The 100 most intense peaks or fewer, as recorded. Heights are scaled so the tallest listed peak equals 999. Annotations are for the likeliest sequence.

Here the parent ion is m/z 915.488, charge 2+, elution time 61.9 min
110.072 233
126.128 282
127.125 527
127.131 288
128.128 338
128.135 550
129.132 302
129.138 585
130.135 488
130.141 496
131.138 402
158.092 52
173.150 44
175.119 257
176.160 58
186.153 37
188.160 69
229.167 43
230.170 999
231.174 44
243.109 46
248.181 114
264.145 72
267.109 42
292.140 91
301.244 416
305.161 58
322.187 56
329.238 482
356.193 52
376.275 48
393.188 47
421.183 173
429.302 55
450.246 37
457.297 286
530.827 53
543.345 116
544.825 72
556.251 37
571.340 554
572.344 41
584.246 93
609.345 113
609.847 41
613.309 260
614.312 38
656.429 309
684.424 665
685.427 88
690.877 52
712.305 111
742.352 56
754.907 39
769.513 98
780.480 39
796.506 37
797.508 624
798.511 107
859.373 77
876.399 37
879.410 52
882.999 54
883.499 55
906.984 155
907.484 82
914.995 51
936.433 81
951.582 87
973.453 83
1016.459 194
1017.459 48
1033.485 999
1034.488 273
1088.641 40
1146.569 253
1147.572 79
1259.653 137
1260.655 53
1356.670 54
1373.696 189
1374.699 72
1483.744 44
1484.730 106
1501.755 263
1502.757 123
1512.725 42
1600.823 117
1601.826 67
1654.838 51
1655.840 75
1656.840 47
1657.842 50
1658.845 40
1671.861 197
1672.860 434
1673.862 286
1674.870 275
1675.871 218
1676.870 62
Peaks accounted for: 175.12 y1 | 322.19 y2 | 450.25 y3 | 613.31 y4 | 742.35 y5 | 879.41 y6 | 936.43 y7 | 1033.49 y8 | 1146.57 y9 | 1259.65 y10 | 1373.70 y11 | 1501.76 y12 | 329.24 b1 | 457.30 b2 | 571.34 b3 | 684.42 b4 | 797.51 b5 | 951.58 b7 | 1088.64 b8 | 544.83 b8 2+ | 609.35 b9 2+ | 690.88 b10 2+ | 754.91 b11 2+ | 158.09 y1-NH3 | 305.16 y2-NH3 | 1016.46 y8-NH3 | 1356.67 y11-NH3 | 1483.74 y12-H2O | 1484.73 y12-NH3 | 780.48 b5-NH3 | 301.24 a1 | 429.30 a2 | 543.35 a3 | 656.43 a4 | 769.51 a5 | 906.98 parent-NH3 2+ | 243.11 int QN | 267.11 int HE | 292.14 int PGH | 356.19 int QNL | 421.18 int PGHE | 584.25 int PGHEY | 712.31 int PGHEYQ | 110.07 immonium H | 230.17 intact tag | 126.13 reporter | 127.13 reporter | 127.13 reporter | 128.13 reporter | 128.14 reporter | 129.13 reporter | 129.14 reporter | 130.14 reporter | 130.14 reporter | 131.14 reporter | 231.17 intact tag M+1 | 572.34 b3 M+1 | 609.85 b9 2+ M+1 | 614.31 y4 M+1 | 685.43 b4 M+1 | 798.51 b5 M+1 | 907.48 parent-NH3 2+ M+1 | 1017.46 y8-NH3 M+1 | 1034.49 y8 M+1 | 1147.57 y9 M+1 | 1260.66 y10 M+1 | 1374.70 y11 M+1 | 1502.76 y12 M+1
Shortlist:
#1 [+229.1629]-VQNLLPGHEYQFR (prob. 0.99)
Modifications: a TMT 6/10/11-plex tag on the N-terminus
Chemical formula: C81[13C]4H129N22[15N]O22
Intensity explained: 83%
Bonds covered: 12 of 12
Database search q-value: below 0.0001
Taxon: Equus caballus
Observed mass: 1828.961 Da
Stretches of unproven order: none

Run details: The analysed material came from Equus caballus. Conditions of this sample: strain: Warmblood; material: gluteus medius muscle; mixed groups: myofibrillar myopathy and control horses in one TMT10 set; extract: RIPA buffer protein extract, tryptic peptides. Proteolysis was carried out with trypsin. Spectra from Q Exactive HF.